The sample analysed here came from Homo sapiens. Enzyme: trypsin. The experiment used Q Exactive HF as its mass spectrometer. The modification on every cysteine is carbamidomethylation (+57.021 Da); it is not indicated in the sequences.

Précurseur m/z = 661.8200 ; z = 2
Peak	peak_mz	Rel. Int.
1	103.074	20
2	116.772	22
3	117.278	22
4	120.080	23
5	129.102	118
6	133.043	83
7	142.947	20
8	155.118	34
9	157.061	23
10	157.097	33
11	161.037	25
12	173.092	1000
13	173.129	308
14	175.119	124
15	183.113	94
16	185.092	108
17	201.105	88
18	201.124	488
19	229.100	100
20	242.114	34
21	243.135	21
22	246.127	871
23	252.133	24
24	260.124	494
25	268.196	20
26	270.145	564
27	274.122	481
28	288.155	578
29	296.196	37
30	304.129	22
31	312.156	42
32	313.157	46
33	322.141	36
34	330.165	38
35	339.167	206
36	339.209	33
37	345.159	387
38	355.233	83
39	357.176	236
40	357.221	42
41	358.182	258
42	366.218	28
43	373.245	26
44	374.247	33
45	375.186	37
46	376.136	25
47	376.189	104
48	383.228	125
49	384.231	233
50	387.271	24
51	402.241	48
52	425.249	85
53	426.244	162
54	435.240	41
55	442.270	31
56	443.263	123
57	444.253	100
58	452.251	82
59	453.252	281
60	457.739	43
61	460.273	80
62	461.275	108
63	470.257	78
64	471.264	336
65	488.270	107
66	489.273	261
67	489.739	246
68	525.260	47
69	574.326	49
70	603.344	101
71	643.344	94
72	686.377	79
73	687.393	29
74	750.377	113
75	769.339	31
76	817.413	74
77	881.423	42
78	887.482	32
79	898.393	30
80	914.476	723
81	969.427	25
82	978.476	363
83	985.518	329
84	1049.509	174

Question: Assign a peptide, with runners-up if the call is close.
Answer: {"CLAPMM[+15.9949]SEVIR": "95%"}

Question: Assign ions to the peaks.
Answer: 133.043 [a1]; 175.119 [y1]; 246.127 [a2]; 274.122 [b2]; 345.159 [b3]; 376.136 [internal PMM[+15.9949]]; 387.271 [y3]; 457.739 [y8-64^2]; 489.739 [y8^2]; 525.260 [y9^2]; 603.344 [y5]; 750.377 [y6]; 881.423 [y7]; 914.476 [y8-64]; 978.476 [y8]; 985.518 [y9-64]; 1049.509 [y9]

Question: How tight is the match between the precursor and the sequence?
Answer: Referenced to the computed m/z of 661.8169, the error is +4.7 ppm.

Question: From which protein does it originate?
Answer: Trifunctional enzyme subunit alpha, mitochondrial (HADHA, P40939), residues 550 to 560.

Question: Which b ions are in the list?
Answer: b2 and b3.

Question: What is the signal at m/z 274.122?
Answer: What appears at m/z 274.122 is b2, namely the first 2 residues (CL), charge 1+.